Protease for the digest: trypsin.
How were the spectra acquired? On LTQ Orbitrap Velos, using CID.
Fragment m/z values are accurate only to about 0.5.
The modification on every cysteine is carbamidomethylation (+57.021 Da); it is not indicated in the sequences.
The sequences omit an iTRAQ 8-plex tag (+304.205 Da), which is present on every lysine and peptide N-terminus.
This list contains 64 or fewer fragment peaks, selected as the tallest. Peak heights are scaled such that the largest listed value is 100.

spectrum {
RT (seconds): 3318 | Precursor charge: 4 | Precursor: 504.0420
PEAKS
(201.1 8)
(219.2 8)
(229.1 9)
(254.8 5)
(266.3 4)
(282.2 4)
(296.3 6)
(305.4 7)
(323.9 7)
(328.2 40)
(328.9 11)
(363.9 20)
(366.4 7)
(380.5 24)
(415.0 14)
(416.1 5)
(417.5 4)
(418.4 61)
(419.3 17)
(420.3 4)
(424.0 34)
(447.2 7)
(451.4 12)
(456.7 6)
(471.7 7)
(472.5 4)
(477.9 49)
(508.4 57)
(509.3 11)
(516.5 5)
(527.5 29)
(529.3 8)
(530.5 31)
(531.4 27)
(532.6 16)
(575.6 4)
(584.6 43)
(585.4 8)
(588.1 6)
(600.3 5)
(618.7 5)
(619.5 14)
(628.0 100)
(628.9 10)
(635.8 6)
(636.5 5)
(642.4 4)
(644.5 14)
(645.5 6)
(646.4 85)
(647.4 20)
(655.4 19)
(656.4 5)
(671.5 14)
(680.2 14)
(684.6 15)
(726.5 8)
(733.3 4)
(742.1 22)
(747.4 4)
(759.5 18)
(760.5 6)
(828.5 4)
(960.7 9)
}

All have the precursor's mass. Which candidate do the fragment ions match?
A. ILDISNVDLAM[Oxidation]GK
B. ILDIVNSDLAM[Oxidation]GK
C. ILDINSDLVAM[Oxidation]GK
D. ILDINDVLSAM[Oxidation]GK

Answer: A
Matched b and y ions: 19 for A, 16 for B, 16 for C and 14 for D.

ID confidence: almost certain
Identified fragments: 451.4 (y(1)) | 508.4 (y(2)) | 254.8 (y(2) 2+) | 655.4 (y(3)) | 328.2 (y(3) 2+) | 726.5 (y(4)) | 363.9 (y(4) 2+) | 477.9 (y(6) 2+) | 527.5 (y(7) 2+) | 584.6 (y(8) 2+) | 628.0 (y(9) 2+) | 684.6 (y(10) 2+) | 742.1 (y(11) 2+) | 418.4 (b(1)) | 646.4 (b(3)) | 759.5 (b(4)) | 380.5 (b(4) 2+) | 424.0 (b(5) 2+) | 960.7 (b(6)) | 530.5 (b(7) 2+) | 644.5 (b(9) 2+) | 680.2 (b(10) 2+) | 828.5 (b(5)-H2O) | 419.3 (b(1) isotope) | 509.3 (y(2) isotope) | 647.4 (b(3) isotope) | 656.4 (y(3) isotope) | 760.5 (b(4) isotope)